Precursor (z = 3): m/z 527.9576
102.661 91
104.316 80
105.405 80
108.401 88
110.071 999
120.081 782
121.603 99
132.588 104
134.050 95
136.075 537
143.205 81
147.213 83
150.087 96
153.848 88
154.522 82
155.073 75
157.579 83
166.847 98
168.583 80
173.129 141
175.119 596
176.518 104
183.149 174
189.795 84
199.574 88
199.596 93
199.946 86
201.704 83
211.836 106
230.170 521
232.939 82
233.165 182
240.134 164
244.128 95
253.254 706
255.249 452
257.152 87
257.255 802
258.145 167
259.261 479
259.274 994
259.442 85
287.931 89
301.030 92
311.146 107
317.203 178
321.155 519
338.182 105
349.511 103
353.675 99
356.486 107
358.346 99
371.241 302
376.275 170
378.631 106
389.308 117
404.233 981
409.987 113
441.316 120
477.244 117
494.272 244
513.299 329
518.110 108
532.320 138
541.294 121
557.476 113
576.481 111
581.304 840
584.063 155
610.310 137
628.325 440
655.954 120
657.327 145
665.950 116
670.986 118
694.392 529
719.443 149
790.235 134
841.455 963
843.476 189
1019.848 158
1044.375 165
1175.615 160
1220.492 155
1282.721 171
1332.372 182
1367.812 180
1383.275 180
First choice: [+229.1629]-SSHSLFLSGVYR
Estimated confidence: confident
Modifications: a TMT 6/10/11-plex tag on the N-terminus
Molecular formula: C69[13C]4H113N18[15N]O20
Precursor mass error: -0.3 ppm
Share of listed intensity explained: 46%
Bonds covered: 10 of 11
Species: Mytilus galloprovincialis
Order taken from the database: G9-V10
Peaks accounted for:
110.071  imm(H)
404.233  b2
841.455  y7
581.304  y5
120.081  imm(F)
175.119  y1
136.075  imm(Y)
694.392  y6
230.170  cleaved tag
321.155  y2-NH3
628.325  b4
513.299  a3
494.272  y4
317.203  b1
258.145  int(LSG)
240.134  int(LSG-H2O)
610.310  b4-H2O
541.294  b3
477.244  y4-NH3
338.182  y2
244.128  int(SGV)

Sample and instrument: The specimen is from Mytilus galloprovincialis. Recorded for this sample: run type: fraction series; material: hemocytes; tmt mix: 5 control and 5 Vibrio splendidus infected pools; fraction: high pH fraction 7. Proteins were subjected to digestion with trypsin. The instrument used was LTQ Orbitrap Elite.